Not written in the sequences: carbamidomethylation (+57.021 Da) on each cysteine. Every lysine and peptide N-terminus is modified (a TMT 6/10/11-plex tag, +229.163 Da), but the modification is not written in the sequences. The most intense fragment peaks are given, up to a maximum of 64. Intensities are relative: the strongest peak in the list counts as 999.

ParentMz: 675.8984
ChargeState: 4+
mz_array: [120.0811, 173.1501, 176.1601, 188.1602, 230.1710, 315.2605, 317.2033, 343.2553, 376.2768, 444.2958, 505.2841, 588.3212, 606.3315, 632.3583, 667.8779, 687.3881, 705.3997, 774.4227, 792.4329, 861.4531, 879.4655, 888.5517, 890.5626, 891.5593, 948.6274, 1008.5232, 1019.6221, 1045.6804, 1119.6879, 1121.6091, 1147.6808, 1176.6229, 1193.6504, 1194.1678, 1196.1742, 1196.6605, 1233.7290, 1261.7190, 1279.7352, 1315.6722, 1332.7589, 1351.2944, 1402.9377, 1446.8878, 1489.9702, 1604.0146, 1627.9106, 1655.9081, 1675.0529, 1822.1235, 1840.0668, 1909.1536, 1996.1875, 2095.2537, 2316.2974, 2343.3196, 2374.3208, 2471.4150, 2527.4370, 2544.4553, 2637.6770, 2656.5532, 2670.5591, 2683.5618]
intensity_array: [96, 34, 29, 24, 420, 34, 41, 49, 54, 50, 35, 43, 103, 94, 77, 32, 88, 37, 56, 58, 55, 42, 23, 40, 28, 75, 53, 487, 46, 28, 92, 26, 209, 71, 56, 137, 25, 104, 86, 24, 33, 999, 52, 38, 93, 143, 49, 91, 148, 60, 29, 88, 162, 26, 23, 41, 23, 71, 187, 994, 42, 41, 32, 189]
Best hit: SSTTVSSFANSKPGSAKK (prob. 99%)
Modified residues: only the fixed ones
Elemental formula: C107[13C]16H206N26[15N]4O36
Theoretical neutral mass: 2699.5629 Da
Mass error: +0.6 ppm
Matched intensity: 38%
Bonds covered: 13 of 17
Protein match: Cullin-4B (CUL4B, Q13620)
Protein positions: 179-196
Taxon: Homo sapiens
Observed mass: 2699.564 Da
Residues the ladder does not order: S2-T3, G14-K17
What each peak is: 376.2768 is y1 +K, 948.6274 is y5, 1045.6804 is y6 +P, 1402.9377 is y7 +K, 1489.9702 is y8 +S, 1604.0146 is y9 +N, 1675.0529 is y10 +A, 1822.1235 is y11 +F, 1909.1536 is y12 +S, 1996.1875 is y13 +S, 2095.2537 is y14 +V, 317.2033 is b1 +S, 505.2841 is b3 +ST, 606.3315 is b4 +T, 705.3997 is b5 +V, 792.4329 is b6 +S, 879.4655 is b7 +S, 1655.9081 is b12, 588.3212 is b4-H2O, 687.3881 is b5-H2O, 774.4227 is b6-H2O, 861.4531 is b7-H2O, 1008.5232 is b8-H2O, 1627.9106 is a12, 120.0811 is imm. F, 230.1710 is cleaved tag

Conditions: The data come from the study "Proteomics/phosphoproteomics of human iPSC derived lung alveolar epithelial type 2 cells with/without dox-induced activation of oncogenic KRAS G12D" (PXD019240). Sample species: Homo sapiens. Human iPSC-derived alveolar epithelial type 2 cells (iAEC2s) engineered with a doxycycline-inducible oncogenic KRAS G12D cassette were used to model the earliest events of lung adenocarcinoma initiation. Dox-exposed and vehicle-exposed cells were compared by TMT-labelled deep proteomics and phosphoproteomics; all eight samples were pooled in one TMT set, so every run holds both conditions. Conditions of this sample: strain: iPSC line with NKX2-1 GFP and SFTPC tdTomato reporters; material: iPSC-derived alveolar epithelial type 2 cells; genotype: doxycycline-inducible KRAS G12D in AAVS1; extract: whole proteome; tmt mix: doxycycline vs vehicle. For digestion, trypsin was used. Acquired on Q Exactive HF-X. Where isotope peaks gave a fragment's charge, it was converted to its singly charged m/z.